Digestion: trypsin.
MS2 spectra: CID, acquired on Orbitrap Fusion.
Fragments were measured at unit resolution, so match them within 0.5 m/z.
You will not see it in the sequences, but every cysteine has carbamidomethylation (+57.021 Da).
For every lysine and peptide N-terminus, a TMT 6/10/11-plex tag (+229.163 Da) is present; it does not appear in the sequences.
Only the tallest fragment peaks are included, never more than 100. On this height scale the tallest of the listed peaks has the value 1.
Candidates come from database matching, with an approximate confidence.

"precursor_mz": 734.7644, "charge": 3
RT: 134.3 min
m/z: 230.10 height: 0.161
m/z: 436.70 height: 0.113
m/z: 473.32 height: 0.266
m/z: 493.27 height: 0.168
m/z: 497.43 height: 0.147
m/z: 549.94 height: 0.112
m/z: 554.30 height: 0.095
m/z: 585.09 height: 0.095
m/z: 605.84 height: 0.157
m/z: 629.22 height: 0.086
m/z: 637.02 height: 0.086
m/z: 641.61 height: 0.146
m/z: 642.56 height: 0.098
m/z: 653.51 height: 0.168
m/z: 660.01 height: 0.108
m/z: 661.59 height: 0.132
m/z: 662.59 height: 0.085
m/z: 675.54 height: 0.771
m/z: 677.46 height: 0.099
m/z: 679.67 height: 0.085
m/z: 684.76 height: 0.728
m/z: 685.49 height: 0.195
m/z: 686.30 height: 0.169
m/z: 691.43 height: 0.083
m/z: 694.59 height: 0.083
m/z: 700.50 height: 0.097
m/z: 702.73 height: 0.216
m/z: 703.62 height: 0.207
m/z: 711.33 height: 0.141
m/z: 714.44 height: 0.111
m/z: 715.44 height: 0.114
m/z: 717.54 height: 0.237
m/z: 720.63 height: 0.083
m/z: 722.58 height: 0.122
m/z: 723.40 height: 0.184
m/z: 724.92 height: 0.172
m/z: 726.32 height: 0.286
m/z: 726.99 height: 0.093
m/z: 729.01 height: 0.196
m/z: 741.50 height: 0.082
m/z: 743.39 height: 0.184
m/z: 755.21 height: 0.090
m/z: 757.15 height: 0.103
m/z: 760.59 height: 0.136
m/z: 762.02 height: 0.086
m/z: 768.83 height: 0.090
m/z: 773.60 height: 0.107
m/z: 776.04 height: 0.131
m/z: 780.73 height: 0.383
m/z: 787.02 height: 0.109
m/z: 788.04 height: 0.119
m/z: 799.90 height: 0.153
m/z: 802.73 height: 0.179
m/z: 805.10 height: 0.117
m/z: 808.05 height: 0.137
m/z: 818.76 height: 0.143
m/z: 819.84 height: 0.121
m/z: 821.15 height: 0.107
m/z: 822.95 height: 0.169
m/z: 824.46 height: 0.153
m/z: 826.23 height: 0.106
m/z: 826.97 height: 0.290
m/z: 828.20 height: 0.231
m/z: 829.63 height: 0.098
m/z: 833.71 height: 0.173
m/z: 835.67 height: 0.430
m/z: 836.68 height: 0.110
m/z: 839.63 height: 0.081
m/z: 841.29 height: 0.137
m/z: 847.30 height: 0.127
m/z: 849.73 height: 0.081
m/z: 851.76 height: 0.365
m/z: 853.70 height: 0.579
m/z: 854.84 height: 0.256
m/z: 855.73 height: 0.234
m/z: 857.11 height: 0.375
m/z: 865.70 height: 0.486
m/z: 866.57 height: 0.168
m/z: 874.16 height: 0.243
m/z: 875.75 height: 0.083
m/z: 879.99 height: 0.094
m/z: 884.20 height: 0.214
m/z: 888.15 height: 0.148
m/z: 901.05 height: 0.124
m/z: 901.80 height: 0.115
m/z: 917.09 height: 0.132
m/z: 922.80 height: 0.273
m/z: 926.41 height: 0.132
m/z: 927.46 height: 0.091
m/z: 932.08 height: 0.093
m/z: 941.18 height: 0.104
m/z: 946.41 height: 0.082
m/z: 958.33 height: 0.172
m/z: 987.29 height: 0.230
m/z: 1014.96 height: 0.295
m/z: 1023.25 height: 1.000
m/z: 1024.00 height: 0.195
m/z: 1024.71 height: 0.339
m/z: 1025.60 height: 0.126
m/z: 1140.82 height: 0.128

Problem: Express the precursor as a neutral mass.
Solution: 2201.271 Da = 3 × (m/z − 1.00728).

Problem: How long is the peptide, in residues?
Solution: 15 amino acid residues.

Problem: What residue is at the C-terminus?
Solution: It is arginine (R).

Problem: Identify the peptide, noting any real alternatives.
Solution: ENPFFQKPVALANLR - secure

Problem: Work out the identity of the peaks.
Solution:
y8	853.70
y14++	922.80
b4	717.54
b7++	675.54
b9++	773.60
b13++	958.33
b14++	1014.96
y4 or b2	473.32
y13++ or b11++	865.70
prec-H2O+++	729.01
y8 isotope	854.84

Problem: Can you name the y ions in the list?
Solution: y8 and y14.